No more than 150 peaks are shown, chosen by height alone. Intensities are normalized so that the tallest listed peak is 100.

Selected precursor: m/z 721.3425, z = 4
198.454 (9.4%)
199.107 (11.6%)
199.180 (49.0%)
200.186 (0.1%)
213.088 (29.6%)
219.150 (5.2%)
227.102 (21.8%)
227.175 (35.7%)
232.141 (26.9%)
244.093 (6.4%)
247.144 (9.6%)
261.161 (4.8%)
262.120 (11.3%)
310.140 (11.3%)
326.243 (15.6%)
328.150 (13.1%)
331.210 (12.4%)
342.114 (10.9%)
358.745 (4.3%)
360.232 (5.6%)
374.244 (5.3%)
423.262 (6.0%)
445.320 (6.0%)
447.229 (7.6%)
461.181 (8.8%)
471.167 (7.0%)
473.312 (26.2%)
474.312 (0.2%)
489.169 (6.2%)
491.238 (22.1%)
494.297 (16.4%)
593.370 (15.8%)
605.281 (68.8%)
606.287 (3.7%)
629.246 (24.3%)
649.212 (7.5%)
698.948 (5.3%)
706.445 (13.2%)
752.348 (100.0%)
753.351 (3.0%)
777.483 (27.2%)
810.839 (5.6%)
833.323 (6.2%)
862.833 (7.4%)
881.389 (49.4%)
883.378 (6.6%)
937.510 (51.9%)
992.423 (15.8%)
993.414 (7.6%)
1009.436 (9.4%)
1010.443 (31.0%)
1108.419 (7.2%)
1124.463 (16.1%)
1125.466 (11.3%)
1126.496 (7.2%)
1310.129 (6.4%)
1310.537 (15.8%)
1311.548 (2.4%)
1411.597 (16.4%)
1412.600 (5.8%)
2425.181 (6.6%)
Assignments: 232.141: y2, 331.210: y3, 491.238: y4, 605.281: y5, 752.348: y6, 881.389: y7, 1009.436: y8, 1124.463: y9, 1310.537: y10, 1411.597: y11, 227.175: b2, 326.243: b3, 473.312: b4, 992.423: y8-NH3, 810.839: y13-NH3^2, 199.180: a2, 199.107: PE-CO internal, 213.088: PD internal, 219.150: VF-CO internal, 227.102: PE internal, 244.093: DQ internal, 247.144: VF internal, 261.161: FL internal, 262.120: FN internal, 310.140: PDP internal, 328.150: PET internal, 200.186: a2 iso1, 474.312: b4 iso1, 606.287: y5 iso1, 753.351: y6 iso1, 1125.466: y9 iso1, 1311.548: y10 iso1, 1412.600: y11 iso1
What it could be:
- IIVFLGEFNPDPETWDQEFNC(cam)VGR	very high
Modifications: carbamidomethylation on C21
Precursor error: +1.0 ppm
Matched intensity: 66%
Cleavages seen: 13 of 23
Protein's organism: Sordaria macrospora
Measured neutral mass: 2881.341 Da

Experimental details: Origin (species): Sordaria macrospora. Sample details: strain: R19027 (wild type); genotype: wild type; genome: PRJNA391581; material: mycelium; time: 7 days; medium: BMM liquid medium; method: trypsin digestion, pH 8. Digestion protease: trypsin.